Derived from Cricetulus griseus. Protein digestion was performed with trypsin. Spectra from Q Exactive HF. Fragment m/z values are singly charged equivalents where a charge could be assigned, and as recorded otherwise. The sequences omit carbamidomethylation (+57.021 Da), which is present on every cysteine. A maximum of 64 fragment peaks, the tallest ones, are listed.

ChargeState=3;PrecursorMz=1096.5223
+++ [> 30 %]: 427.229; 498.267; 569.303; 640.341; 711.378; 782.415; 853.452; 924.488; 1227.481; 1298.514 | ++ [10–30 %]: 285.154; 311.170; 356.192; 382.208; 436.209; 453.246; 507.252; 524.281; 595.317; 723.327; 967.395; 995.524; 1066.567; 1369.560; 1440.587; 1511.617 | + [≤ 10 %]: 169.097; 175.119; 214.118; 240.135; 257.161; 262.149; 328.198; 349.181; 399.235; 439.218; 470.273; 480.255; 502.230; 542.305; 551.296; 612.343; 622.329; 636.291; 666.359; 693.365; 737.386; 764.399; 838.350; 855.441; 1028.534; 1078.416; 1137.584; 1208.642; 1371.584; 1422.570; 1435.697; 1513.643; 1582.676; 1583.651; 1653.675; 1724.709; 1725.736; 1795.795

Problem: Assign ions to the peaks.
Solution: 175.119 = y1, 262.149 = y2, 349.181 = y3, 436.209 = y4, 507.252 = y5, 636.291 = y6, 723.327 = y7, 838.350 = y8, 967.395 = y9, 1227.481 = y11, 1298.514 = y12, 1369.560 = y13, 1440.587 = y14, 1511.617 = y15, 1582.676 = y16, 1795.795 = y19, 214.118 = b3, 285.154 = b4, 356.192 = b5, 427.229 = b6, 498.267 = b7, 569.303 = b8, 640.341 = b9, 711.378 = b10, 782.415 = b11, 853.452 = b12, 924.488 = b13, 995.524 = b14, 1066.567 = b15, 1137.584 = b16, 1208.642 = b17, 1078.416 = y10-18, 1422.570 = y14-18, 480.255 = b7-18, 551.296 = b8-18, 622.329 = b9-18, 693.365 = b10-18, 764.399 = b11-18, 257.161 = a4, 328.198 = a5, 399.235 = a6, 470.273 = a7, 612.343 = a9

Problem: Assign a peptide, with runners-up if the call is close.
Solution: AAAAAAAAAAAAAAAAAAAAAAAAAAAAAMEEDSEASSSR
How sure: very high

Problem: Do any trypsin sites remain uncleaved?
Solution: No.